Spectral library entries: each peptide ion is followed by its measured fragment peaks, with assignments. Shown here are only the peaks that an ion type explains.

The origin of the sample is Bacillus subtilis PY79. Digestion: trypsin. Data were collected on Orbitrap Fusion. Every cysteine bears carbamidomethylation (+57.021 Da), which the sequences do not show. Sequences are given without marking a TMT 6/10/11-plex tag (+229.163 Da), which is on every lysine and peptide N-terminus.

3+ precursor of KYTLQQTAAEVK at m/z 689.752
101.071 ... 0.05 <imm. Q>
136.076 ... 0.05 <imm. Y>
230.171 ... 1.00 <intact tag>
294.218 ... 0.08 <b(1)++>
358.266 ... 0.05 <y(1)-H2O>
376.277 ... 0.74 <y(1)>
426.274 ... 0.24 <b(3)++>
475.345 ... 0.34 <y(2)>
559.433 ... 0.12 <a(1)>
586.378 ... 0.06 <y(3)-H2O>
587.431 ... 0.13 <b(1)>
602.366 ... 0.05 <b(6)-NH3++>
604.389 ... 0.21 <y(3)>
657.415 ... 0.39 <y(4)-H2O>
675.427 ... 0.38 <y(4)>
684.078 ... 0.10 <precursor-NH3+++>
732.436 ... 0.05 <b(9)++>
746.463 ... 0.35 <y(5)>
750.493 ... 0.15 <b(2)>
796.960 ... 0.08 <b(10)++>
823.541 ... 0.32 <a(3)>
847.510 ... 0.23 <y(6)>
851.542 ... 0.10 <b(3)>
936.630 ... 0.34 <a(4)>
958.541 ... 0.05 <y(7)-NH3>
964.628 ... 0.42 <b(4)>
975.564 ... 0.08 <y(7)>
1064.690 ... 0.24 <a(5)>
1092.686 ... 0.66 <b(5)>
1103.625 ... 0.04 <y(8)>
1192.749 ... 0.26 <a(6)>
1220.744 ... 0.50 <b(6)>
1293.800 ... 0.14 <a(7)>
1303.778 ... 0.23 <b(7)-H2O>
1321.791 ... 0.23 <b(7)>
1392.830 ... 0.17 <b(8)>
Certainty: high

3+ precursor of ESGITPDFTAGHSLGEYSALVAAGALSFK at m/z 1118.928
110.072 ... 0.52 <imm. H>
120.081 ... 0.09 <imm. F>
136.076 ... 0.04 <imm. Y>
167.093 ... 0.12 <int GH-CO>
195.088 ... 0.07 <int GH>
201.124 ... 0.03 <int SL>
207.089 ... 0.03 <int HS-H2O>
213.088 ... 0.07 <int PD>
225.099 ... 0.06 <int HS>
230.171 ... 0.49 <intact tag>
264.110 ... 0.04 <int GHS-H2O>
271.142 ... 0.04 <int AAGA>
282.121 ... 0.04 <int GHS>
331.219 ... 0.06 <a(1)>
359.214 ... 0.16 <b(1)>
360.157 ... 0.04 <int PDF>
376.277 ... 0.42 <y(1)>
446.247 ... 0.10 <b(2)>
503.269 ... 0.27 <b(3)>
523.347 ... 0.25 <y(2)>
588.358 ... 0.22 <a(4)>
610.379 ... 0.55 <y(3)>
616.353 ... 0.47 <b(4)>
689.409 ... 0.07 <a(5)>
699.392 ... 0.08 <b(5)-H2O>
717.401 ... 1.00 <b(5)>
723.464 ... 0.30 <y(4)>
794.502 ... 0.13 <y(5)>
851.524 ... 0.47 <y(6)>
911.467 ... 0.03 <b(7)-H2O>
922.560 ... 0.40 <y(7)>
929.481 ... 0.78 <b(7)>
975.583 ... 0.03 <y(8)-H2O>
993.597 ... 0.59 <y(8)>
1048.554 ... 0.08 <a(8)>
1076.549 ... 0.26 <b(8)>
1092.667 ... 0.27 <y(9)>
1159.582 ... 0.14 <b(9)-H2O>
1177.599 ... 0.33 <b(9)>
1205.752 ... 0.15 <y(10)>
1248.635 ... 0.24 <b(10)>
1276.789 ... 0.06 <y(11)>
1287.648 ... 0.03 <b(11)-H2O>
1305.657 ... 0.79 <b(11)>
1363.820 ... 0.09 <y(12)>
1414.722 ... 0.22 <a(12)>
1442.717 ... 0.33 <b(12)>
1501.754 ... 0.17 <a(13)>
1511.739 ... 0.48 <b(13)-H2O>
1529.750 ... 0.64 <b(13)>
1614.838 ... 0.07 <a(14)>
1624.822 ... 0.22 <b(14)-H2O>
1642.835 ... 0.16 <b(14)>
1699.857 ... 0.24 <b(15)>
1800.895 ... 0.09 <a(16)>
1810.887 ... 0.10 <b(16)-H2O>
1828.900 ... 0.49 <b(16)>
1991.971 ... 0.11 <b(17)>
2060.987 ... 0.40 <b(18)-H2O>
2132.023 ... 0.26 <b(19)-H2O>
2150.037 ... 0.14 <b(19)>
Certainty: high

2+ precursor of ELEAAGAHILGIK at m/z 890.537
110.071 ... 0.34 <imm. H>
223.156 ... 0.06 <int HI-CO>
230.171 ... 1.00 <intact tag>
251.151 ... 0.04 <int HI>
266.125 ... 0.09 <int GAH>
331.219 ... 0.25 <a(1)>
359.214 ... 0.59 <b(1)>
376.277 ... 0.66 <y(1)>
379.210 ... 0.06 <int GAHI>
444.303 ... 0.12 <a(2)>
472.298 ... 0.31 <b(2)>
489.361 ... 0.17 <y(2)>
546.383 ... 0.56 <y(3)>
573.346 ... 0.17 <a(3)>
601.341 ... 0.75 <b(3)>
644.383 ... 0.07 <a(4)>
659.467 ... 0.57 <y(4)>
672.378 ... 0.49 <b(4)>
715.419 ... 0.06 <a(5)>
743.415 ... 0.37 <b(5)>
772.550 ... 0.19 <y(5)>
800.437 ... 0.63 <b(6)>
843.478 ... 0.23 <a(7)>
871.473 ... 0.97 <b(7)>
882.037 ... 0.04 <precursor-NH3++>
909.609 ... 0.16 <y(6)>
980.537 ... 0.23 <a(8)>
980.648 ... 0.05 <y(7)>
1008.531 ... 0.86 <b(8)>
1037.667 ... 0.10 <y(8)>
1093.619 ... 0.06 <a(9)>
1108.705 ... 0.07 <y(9)>
1121.616 ... 0.18 <b(9)>
1179.740 ... 0.04 <y(10)>
1234.700 ... 0.06 <b(10)>
1235.703 ... 0.06 <b(10) M+1>
1291.725 ... 0.08 <b(11)>
Certainty: high